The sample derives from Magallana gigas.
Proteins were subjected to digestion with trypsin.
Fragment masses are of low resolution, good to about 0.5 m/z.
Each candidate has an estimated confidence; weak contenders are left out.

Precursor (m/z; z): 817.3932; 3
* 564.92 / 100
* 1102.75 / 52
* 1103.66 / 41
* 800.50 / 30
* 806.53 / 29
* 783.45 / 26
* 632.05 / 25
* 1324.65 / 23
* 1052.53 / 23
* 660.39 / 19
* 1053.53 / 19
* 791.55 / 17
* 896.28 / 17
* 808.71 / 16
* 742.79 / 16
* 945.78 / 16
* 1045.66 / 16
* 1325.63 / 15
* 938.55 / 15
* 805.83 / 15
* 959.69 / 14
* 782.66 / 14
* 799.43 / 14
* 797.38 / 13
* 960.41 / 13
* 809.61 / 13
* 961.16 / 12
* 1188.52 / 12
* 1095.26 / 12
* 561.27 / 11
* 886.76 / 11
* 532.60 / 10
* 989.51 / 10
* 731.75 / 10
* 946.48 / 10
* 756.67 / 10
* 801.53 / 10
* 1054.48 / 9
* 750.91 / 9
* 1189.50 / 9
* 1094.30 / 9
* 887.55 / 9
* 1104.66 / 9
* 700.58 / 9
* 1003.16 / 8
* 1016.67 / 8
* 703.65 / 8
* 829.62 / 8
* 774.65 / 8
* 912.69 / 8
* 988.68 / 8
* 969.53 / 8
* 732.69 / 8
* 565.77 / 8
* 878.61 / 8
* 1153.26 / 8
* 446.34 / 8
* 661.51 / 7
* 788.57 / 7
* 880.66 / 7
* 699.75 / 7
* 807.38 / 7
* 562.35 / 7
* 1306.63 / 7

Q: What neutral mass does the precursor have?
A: Applying (m/z − 1.00728) × 3 yields 2449.158 Da.

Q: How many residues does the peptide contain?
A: The peptide has 22 residues.

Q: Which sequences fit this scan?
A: FVDGLM(+15.99)IHSGDPINDYVDTAVR
Certainty: near certain, 99%

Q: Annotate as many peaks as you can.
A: 446.34 is y4, 561.27 is y5, 660.39 is y6, 938.55 is y8, 1052.53 is y9, 632.05 is y11 2+, 960.41 is y17 2+, 1102.75 is y20 2+, 1188.52 is b11, 699.75 is b13 2+, 896.28 is b16 2+, 945.78 is b17 2+, 1003.16 is b18 2+, 1016.67 is y18 2+ or b9, 661.51 is y6 M+1, 1189.50 is b11 M+1

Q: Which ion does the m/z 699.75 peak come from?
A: The ion at m/z 699.75 is b13 2+, corresponding to the first 13 residues (FVDGLMIHSGDPI), charge 2+.

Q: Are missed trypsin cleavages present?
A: It has none.